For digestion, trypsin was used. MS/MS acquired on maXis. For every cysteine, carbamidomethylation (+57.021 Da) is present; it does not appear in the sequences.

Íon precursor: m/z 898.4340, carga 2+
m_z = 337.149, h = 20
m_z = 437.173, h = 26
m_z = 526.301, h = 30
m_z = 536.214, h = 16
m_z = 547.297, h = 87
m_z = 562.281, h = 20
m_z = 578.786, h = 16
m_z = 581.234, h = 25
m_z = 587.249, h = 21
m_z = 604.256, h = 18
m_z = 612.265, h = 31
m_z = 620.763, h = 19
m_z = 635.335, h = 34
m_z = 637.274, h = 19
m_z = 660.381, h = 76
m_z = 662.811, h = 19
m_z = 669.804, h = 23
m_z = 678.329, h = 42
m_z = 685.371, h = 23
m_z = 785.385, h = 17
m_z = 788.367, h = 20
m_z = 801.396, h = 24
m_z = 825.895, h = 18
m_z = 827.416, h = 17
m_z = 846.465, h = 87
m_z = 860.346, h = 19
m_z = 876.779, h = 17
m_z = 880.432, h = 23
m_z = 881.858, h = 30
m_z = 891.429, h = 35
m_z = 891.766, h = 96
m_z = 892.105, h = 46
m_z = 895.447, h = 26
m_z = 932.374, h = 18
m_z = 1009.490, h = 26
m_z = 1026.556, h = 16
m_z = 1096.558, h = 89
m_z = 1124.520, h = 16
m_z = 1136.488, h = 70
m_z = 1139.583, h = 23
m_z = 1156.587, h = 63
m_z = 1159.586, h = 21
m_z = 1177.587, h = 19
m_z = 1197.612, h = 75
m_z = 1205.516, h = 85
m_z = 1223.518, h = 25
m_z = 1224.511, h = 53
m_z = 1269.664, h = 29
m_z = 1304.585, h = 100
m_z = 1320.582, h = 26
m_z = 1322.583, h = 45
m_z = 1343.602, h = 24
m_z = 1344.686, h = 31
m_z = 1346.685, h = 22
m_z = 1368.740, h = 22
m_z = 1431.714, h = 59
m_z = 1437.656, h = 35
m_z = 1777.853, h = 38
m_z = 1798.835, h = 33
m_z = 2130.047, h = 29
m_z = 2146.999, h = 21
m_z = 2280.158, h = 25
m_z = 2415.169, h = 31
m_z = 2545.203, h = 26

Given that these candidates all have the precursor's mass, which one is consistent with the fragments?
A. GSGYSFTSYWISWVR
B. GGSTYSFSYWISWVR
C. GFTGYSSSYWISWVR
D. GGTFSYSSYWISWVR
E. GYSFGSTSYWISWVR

Choose A, GSGYSFTSYWISWVR. The counts of b and y ions that match are 8 for A, 5 for B, 5 for C, 5 for D and 6 for E.

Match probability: 0.90
Ions assigned:
547.297 → y4
581.234 → b6-H2O
660.381 → y5
846.465 → y6
932.374 → b9-H2O
1096.558 → y8
1136.488 → b10
1197.612 → y9
1344.686 → y10
1431.714 → y11